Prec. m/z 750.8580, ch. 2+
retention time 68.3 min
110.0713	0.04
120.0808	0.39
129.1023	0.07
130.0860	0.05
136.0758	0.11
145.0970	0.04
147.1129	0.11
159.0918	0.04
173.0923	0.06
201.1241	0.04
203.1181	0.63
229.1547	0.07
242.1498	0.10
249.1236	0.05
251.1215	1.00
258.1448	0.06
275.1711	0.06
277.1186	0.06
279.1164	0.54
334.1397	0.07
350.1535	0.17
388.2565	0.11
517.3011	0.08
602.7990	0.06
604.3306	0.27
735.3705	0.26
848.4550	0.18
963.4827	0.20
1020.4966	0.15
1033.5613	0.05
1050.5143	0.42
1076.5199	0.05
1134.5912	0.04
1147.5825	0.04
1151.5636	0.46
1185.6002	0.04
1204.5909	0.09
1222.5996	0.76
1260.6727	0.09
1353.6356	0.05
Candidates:
1) FMATSDLMSELQK (99%)
Modified residues: none | Formula: C64H105N15O22S2 | Precursor mass error: +1.0 ppm | Backbone bonds with an ion: 12 of 12 | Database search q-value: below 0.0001 | Protein match: Cullin-associated NEDD8-dissociated protein 2 (Cand2, Q6ZQ73) | Position in protein: 24-36 | Protein's organism: Mus musculus | Precursor neutral mass: 1499.701 Da | Order taken from the database: none
Marked peaks: 120.0808 is immonium F | 129.1023 is y1-H2O | 130.0860 is y1-NH3 | 145.0970 is internal AT-CO | 147.1129 is y1 | 173.0923 is internal AT | 242.1498 is internal LQ | 251.1215 is a2 | 258.1448 is y2-NH3 | 275.1711 is y2 | 279.1164 is b2 | 350.1535 is b3 | 388.2565 is y3 | 517.3011 is y4 | 602.7990 is y11-H2O^2+ | 604.3306 is y5 | 735.3705 is y6 | 848.4550 is y7 | 963.4827 is y8 | 1050.5143 is y9 | 1151.5636 is y10 | 1204.5909 is y11-H2O | 1222.5996 is y11 | 1353.6356 is y12

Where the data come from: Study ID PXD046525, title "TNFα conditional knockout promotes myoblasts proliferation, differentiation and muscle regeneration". Source species: Mus musculus. Nuclear/cytoplasmic protein kit extraction, sonication, acetone precipitation, trypsin digestion, DTT/IAA; nanoLC (EASY-nLC 1200, 25 cm C18, 90 min gradient) on Orbitrap Exploris 480 with FAIMS (-45/-65 V), DDA top-25 HCD. Conditions of this sample: material: primary myoblasts; genotype: floxed control (Tnf flox); time: 2 days differentiation; extract: cytoplasmic protein fraction. The enzyme used for digestion was trypsin. The instrument was Orbitrap Exploris 480, and the fragmentation method was HCD.